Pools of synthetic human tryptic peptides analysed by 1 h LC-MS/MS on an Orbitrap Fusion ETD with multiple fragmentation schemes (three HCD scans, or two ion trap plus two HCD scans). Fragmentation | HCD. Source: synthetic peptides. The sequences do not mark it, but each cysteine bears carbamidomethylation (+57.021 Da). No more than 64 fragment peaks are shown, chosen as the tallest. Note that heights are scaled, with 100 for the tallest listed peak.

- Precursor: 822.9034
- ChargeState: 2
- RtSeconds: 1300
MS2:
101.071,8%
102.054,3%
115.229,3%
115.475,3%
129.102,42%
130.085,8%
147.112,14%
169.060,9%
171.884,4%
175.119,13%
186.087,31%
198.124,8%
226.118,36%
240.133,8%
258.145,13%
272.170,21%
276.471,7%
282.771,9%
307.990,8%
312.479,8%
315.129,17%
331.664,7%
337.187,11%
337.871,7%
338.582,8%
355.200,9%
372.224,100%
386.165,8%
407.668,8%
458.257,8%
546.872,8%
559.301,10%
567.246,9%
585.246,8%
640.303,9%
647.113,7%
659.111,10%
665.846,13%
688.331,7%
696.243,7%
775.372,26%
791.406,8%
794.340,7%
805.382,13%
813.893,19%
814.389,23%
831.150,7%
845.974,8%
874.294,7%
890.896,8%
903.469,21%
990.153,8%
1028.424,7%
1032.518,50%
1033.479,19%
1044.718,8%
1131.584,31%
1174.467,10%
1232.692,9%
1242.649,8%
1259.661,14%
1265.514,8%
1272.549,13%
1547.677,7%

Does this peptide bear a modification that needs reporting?
Negative.

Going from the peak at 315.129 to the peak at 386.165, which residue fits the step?
Delta = 71.036; match: alanine (A) (residue mass 71.037).

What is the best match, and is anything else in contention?
- GQEAQVEKSEMGVPR (prob. 0.99)

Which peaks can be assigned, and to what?
101.071 = immonium Q, 102.054 = immonium E, 169.060 = b2-NH3, 175.119 = y1, 186.087 = b2, 272.170 = y2, 315.129 = b3, 386.165 = b4, 559.301 = y5, 665.846 = y12^2, 775.372 = y7, 813.893 = precursor-H2O^2, 814.389 = precursor-NH3^2, 903.469 = y8, 1032.518 = y9, 1131.584 = y10, 1259.661 = y11

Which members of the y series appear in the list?
y1, y2, y5, y7, y8, y9, y10, y11 and y12.

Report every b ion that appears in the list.
b2, b3 and b4.

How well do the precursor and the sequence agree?
From the calculated m/z, 822.9041, an error of -0.9 ppm follows.

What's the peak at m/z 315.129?
The m/z 315.129 peak is b3, meaning the first 3 residues (GQE), charge 1+.